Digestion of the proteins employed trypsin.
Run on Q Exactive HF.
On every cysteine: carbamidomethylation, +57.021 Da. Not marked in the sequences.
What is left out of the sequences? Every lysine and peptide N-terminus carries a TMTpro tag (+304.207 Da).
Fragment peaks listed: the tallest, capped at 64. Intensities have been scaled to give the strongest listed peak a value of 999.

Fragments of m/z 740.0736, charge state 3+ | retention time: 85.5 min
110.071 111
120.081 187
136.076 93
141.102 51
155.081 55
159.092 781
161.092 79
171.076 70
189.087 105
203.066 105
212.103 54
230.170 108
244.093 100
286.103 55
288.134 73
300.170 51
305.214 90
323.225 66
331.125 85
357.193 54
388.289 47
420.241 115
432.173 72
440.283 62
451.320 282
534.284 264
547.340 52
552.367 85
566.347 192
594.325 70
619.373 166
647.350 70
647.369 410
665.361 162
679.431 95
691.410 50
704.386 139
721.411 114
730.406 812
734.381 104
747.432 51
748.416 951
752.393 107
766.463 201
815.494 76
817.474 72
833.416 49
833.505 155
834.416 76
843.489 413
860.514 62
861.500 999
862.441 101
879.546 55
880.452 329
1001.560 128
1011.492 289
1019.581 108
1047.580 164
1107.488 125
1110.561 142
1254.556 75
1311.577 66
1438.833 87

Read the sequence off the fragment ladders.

The precursor at m/z 740.0736, charge 3+, has a neutral mass of 2217.199 Da.

From the C-terminus, the y series, with water plus one proton (19.018) as its origin:
y1 451.320: +432.302 = K(+304.21)
y2 566.347: +115.027 = D
y3 679.431: +113.084 = L/I
y4 766.463: +87.032 = S
y5 879.546: +113.083 = L/I
MH+ minus the last y ion: 1338.66 = a stretch of undetermined residues

b ions: N-terminus first, starting mass one proton (1.007):
b? 594.325: +593.318 = a stretch of undetermined residues
b? 665.361: +71.036 = A
b? 752.393: +87.032 = S
b? 880.452: +128.059 = Q
b? 1011.492: +131.040 = M
b? 1110.561: +99.069 = V

b 1110.561 plus y 879.546 differs from the neutral mass plus two protons by 229.11 = maybe Q + T; order not shown

Combined: <gap 593.318>ASQMV<gap 229.11>LSLDK. These steps give only the mass of each gap. L is written for L/I.

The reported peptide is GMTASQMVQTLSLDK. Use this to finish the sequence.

The gap of 593.318 is (tmtpro)-GMT, calculated 593.317.
The gap of 229.11 is QT, calculated 229.106.
Calculated mass 2217.199 Da; observed 2217.199 Da.

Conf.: near certain
Explained peaks:
451.320	y1
566.347	y2
679.431	y3
766.463	y4
879.546	y5
594.325	b3
665.361	b4
752.393	b5
880.452	b6
1011.492	b7
1110.561	b8
647.350	b4-H2O
734.381	b5-H2O
862.441	b6-H2O
305.214	intact tag